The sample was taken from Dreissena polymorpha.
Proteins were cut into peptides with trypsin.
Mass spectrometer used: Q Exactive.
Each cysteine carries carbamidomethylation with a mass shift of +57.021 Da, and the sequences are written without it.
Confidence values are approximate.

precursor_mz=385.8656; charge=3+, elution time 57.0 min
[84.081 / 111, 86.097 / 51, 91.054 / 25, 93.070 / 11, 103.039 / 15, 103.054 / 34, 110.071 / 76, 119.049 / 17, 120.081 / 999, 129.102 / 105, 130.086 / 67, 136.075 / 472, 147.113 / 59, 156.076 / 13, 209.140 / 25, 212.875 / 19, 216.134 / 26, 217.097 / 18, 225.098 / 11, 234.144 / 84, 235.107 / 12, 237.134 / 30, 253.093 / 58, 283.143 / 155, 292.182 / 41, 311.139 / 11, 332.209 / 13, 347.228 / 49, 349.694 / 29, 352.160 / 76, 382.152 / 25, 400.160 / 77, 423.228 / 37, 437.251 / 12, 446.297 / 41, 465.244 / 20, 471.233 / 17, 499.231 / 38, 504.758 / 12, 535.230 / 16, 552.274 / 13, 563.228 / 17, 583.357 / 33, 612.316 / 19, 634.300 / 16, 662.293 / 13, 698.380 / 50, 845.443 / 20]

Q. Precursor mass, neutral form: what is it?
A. Using (m/z − 1.00728) × 3, the mass is 1154.575 Da.

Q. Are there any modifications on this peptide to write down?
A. No, nothing to report.

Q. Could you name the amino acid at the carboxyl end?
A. Lysine [K].

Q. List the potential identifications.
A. FYFDHVLSK - firm

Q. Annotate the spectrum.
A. 84.081 (immonium K-NH3) | 86.097 (immonium L/I) | 110.071 (immonium H) | 120.081 (immonium F) | 129.102 (y1-H2O) | 130.086 (y1-NH3) | 136.075 (immonium Y) | 147.113 (y1) | 209.140 (int HV-CO) | 216.134 (y2-H2O) | 225.098 (int DH-CO) | 234.144 (y2) | 237.134 (int HV) | 253.093 (int DH) | 283.143 (a2) | 292.182 (y5 2+) | 311.139 (b2) | 347.228 (y3) | 349.694 (y6 2+) | 352.160 (int DHV) | 400.160 (int FDH) | 423.228 (y7 2+) | 437.251 (int HVLS) | 446.297 (y4) | 465.244 (int DHVL) | 499.231 (int FDHV) | 504.758 (y8 2+) | 563.228 (int YFDH) | 583.357 (y5) | 698.380 (y6) | 845.443 (y7)

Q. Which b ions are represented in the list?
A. b2.

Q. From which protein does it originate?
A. Calcium/calmodulin-dependent protein kinase II association-domain domain-containing protein (DPMN_037043, A0A9D4MBW7), residues 153 to 161.

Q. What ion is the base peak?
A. You are looking at immonium F at m/z 120.081, which corresponds to the immonium ion of phenylalanine.

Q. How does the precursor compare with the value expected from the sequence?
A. The error is -0.9 ppm relative to the theoretical m/z of 385.8660.